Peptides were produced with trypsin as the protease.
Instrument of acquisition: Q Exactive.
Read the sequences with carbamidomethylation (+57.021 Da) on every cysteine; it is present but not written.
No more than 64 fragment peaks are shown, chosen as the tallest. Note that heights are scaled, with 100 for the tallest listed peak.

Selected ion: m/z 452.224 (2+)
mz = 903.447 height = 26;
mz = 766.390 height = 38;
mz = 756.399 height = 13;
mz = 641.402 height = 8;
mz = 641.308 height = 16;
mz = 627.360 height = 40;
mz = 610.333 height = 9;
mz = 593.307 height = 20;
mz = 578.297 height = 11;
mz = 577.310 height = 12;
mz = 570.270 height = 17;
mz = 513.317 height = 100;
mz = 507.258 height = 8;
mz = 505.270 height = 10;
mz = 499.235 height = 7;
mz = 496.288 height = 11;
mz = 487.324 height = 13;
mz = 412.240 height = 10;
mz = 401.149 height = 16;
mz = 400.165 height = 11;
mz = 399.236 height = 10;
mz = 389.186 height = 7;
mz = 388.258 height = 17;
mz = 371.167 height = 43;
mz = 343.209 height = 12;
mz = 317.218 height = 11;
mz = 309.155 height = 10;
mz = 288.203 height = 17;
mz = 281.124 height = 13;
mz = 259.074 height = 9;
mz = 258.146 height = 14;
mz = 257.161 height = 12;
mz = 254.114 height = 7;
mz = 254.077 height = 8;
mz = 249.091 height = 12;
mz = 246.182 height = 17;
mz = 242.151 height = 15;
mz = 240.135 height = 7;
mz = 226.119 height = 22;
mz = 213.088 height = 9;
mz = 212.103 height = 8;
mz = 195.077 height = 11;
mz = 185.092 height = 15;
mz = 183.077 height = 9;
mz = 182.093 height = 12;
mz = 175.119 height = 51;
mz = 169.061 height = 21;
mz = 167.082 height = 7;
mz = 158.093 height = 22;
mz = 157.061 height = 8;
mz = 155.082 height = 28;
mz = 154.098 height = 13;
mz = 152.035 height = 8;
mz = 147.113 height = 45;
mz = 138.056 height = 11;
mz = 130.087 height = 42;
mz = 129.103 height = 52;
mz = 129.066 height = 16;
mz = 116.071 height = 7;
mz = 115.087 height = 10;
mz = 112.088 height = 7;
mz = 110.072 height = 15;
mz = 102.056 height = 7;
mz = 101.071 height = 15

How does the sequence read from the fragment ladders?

The precursor sits at m/z 452.224 with charge 2+, so the neutral mass is 902.433 Da.

y series, read from the C-terminus, beginning at water plus a proton (19.018):
y1 175.119: +156.101 = R
y2 288.203: +113.084 = L/I
y4 513.317: +225.114 = possibly P + Q
y5 627.360: +114.043 = N
y6 756.399: +129.039 = E
Whole peptide (MH+) minus the last y ion: 147.04 = M(+15.99)

Putting the steps together: M[+15.9949]EN[225.114 Da]LR. This is not a full sequence. Leu and Ile weigh the same, so both are written L.

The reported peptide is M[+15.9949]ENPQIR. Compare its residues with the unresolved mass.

225.114: PQ, 225.111 by calculation
The whole peptide comes to 902.428 Da, against 902.433 measured.

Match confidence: 0.99
Assignments: 101.071: Imm-Q | 102.056: Imm-E | 112.088: Imm-R-NH3 | 158.093: y1-NH3+ | 175.119: y1+ | 213.088: b2-CH4SO+ | 249.091: a2+ | 257.161: y4++ | 259.074: b2-H2O+ | 288.203: y2+ | 399.236: y3-NH3+ | 496.288: y4-NH3+ | 513.317: y4+ | 610.333: y5-NH3+ | 627.360: y5+ | 756.399: y6+